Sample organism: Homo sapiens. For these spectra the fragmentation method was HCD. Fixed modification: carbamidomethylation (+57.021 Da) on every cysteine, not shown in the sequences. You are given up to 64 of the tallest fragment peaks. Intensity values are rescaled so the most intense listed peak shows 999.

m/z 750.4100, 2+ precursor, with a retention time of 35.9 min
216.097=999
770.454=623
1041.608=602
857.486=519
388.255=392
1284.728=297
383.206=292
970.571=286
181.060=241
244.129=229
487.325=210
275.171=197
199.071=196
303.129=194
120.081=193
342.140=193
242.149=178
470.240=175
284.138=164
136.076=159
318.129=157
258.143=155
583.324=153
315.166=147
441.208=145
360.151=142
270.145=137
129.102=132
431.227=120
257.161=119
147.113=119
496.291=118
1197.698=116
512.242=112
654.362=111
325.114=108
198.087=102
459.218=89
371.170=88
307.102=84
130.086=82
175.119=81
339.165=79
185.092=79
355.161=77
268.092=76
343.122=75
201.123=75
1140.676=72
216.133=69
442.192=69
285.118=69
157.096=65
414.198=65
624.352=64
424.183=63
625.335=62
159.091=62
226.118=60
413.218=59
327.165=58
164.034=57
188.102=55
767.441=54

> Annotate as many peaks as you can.
147.113 y(1)
275.171 y(2)
388.255 y(3)
487.325 y(4)
770.454 y(6)
857.486 y(7)
970.571 y(8)
1041.608 y(9)
1140.676 y(10)
1197.698 y(11)
1284.728 y(12)
216.097 b(2)
303.129 b(3)
360.151 b(4)
459.218 b(5)
129.102 y(1)-H2O
130.086 y(1)-NH3
257.161 y(2)-H2O
258.143 y(2)-NH3
198.087 b(2)-H2O
199.071 b(2)-NH3
285.118 b(3)-H2O
342.140 b(4)-H2O
343.122 b(4)-NH3
441.208 b(5)-H2O
442.192 b(5)-NH3
512.242 b(6)-H2O
625.335 b(7)-H2O
188.102 a(2)
431.227 a(5)
157.096 internal-GV
185.092 internal-SP
201.123 internal-LS
226.118 internal-SGV-H2O
242.149 internal-IQ
244.129 internal-SGV
284.138 internal-PW
315.166 internal-SGVA
371.170 internal-SPW
383.206 internal-PWV
470.240 internal-SPWV
496.291 internal-PWVI
624.352 internal-PWVIQ
159.091 immonium W

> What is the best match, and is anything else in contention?
SQSGVALSPWVIQK
Certainty: 90%

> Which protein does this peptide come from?
Bile salt-activated lipase (CEL, P19835), residues 238 to 251.